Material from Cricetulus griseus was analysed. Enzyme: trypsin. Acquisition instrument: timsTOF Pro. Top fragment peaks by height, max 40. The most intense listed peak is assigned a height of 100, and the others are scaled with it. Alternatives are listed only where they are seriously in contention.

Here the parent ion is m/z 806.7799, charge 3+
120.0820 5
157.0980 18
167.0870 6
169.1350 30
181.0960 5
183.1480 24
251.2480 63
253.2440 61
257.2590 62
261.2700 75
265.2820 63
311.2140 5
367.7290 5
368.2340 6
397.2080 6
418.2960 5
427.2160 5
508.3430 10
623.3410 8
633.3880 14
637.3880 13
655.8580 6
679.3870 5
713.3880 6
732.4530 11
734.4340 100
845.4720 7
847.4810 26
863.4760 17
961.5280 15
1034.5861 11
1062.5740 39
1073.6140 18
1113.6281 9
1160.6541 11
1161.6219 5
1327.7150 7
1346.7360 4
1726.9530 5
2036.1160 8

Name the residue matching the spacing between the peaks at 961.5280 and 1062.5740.
Subtraction gives 101.0460, which matches the residue mass of threonine (T) (101.0477).

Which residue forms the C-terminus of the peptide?
Lysine (K)

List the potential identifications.
- (+304.21)-LSQVN(+0.98)GGTPVSPIEPEGK(+304.21), probability 99%

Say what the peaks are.
y4 at 734.4340, b8 at 1062.5740, b5 at 847.4810, y7 at 1073.6140, y5 at 863.4760, b7 at 961.5280, b3 at 633.3880, y3 at 637.3880, y8 at 1160.6541, b4 at 732.4530, y2 at 508.3430, PVSPIE internal at 623.3410, b11-H2O at 1327.7150, y5-H2O at 845.4720, SPIE internal at 427.2160, b1 at 418.2960

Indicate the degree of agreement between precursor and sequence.
The calculated m/z equals 806.7839; accordingly, the error equals -5.0 ppm.

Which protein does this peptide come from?
Myb-binding protein 1A isoform X3 (Mybbp1a, A0A9J7GDD4), residues 1275 to 1292; the same sequence is also encoded elsewhere (other genes: 1).

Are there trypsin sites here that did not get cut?
Zero missed sites.